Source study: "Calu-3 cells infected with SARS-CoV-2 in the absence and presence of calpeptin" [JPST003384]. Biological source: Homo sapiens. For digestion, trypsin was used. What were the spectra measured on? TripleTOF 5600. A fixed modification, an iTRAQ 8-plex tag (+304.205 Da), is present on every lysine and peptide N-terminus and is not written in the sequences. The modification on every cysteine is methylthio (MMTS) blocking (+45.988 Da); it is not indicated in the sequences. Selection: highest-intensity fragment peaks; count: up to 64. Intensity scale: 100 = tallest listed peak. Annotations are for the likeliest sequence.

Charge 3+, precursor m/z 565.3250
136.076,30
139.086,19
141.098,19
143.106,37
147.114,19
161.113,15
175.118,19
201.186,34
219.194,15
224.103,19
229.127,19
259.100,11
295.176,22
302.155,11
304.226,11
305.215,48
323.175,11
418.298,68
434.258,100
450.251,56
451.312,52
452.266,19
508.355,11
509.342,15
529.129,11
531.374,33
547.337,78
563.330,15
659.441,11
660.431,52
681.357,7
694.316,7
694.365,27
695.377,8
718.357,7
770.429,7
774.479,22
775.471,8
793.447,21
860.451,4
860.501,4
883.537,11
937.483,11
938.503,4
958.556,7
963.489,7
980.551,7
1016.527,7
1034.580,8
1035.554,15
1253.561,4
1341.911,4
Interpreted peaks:
175.12 y1 +R
450.25 y4 +GFA
563.33 y5 +L
694.37 y6 +M
793.45 y7 +V
937.48 y9 +GS
434.26 b1 +E
547.34 b2 +L
660.43 b3 +L
229.13 y2-NH3
1016.53 y10-H2O
302.16 int(MLG)
305.22 cleaved tag
Proposed peptides: {"ELLPGSVMLGFAR": "99%"}
Modified residues: only the fixed ones
Chemical formula: C70[13C]7H128N19[15N]O20S
Monoisotopic mass: 1692.9540 Da
Error: -0.5 ppm
From protein: Interferon-induced 35 kDa protein (IFI35, P80217)
Neutral mass: 1692.953 Da